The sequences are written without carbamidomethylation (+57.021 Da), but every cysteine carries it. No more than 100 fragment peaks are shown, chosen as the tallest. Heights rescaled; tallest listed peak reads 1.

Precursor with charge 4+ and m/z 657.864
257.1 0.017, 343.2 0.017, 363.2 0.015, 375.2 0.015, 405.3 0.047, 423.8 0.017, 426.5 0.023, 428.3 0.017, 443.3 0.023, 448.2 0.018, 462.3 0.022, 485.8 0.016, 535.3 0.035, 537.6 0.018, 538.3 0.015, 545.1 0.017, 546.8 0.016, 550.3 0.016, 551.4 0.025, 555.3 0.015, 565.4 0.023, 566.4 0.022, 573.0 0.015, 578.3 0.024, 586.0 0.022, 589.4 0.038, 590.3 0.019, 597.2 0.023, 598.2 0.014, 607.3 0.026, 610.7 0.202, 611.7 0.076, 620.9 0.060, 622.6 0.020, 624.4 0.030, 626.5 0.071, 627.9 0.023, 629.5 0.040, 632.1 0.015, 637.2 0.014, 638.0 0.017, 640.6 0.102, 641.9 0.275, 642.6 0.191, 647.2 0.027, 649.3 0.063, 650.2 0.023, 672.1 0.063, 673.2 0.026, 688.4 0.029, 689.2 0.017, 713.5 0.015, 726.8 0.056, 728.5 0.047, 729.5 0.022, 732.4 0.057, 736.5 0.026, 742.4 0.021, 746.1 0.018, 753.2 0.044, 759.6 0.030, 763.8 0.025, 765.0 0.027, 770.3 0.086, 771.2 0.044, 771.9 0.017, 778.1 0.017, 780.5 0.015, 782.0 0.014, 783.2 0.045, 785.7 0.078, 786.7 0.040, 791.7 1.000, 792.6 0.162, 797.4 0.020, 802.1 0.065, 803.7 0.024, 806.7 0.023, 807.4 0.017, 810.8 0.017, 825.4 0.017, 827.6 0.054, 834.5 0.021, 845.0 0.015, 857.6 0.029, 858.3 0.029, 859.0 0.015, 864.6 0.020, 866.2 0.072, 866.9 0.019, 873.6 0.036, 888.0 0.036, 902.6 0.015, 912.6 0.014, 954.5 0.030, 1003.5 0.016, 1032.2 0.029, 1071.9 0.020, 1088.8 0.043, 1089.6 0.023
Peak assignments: y5 (626.5), y12^2 (728.5), y13^2 (802.1), y17^2 (1032.2), y20^3 (791.7), b8 (797.4), y6-18 (736.5)
ID: AGKPVICATQM[Oxidation]LESMIKKPRPTR
Chance of being right: 95%
Formula: C112H198N34O32S3
Monoisotopic mass: 2627.4074 Da
Backbone bonds with an ion: 6 of 22
Order taken from the database: A1-K3, P4-I6, C7-A8, T9-Q10, L12-K18, P19-R23

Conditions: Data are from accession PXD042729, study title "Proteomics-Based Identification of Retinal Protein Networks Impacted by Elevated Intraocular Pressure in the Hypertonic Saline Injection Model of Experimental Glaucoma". The specimen is from Rattus norvegicus. Conditions of this sample: strain: Brown Norway; material: retina. Digestion enzyme: trypsin. Measurements were performed with LTQ Orbitrap Velos as the instrument. MS2 resolution: low (0.5 m/z tolerance).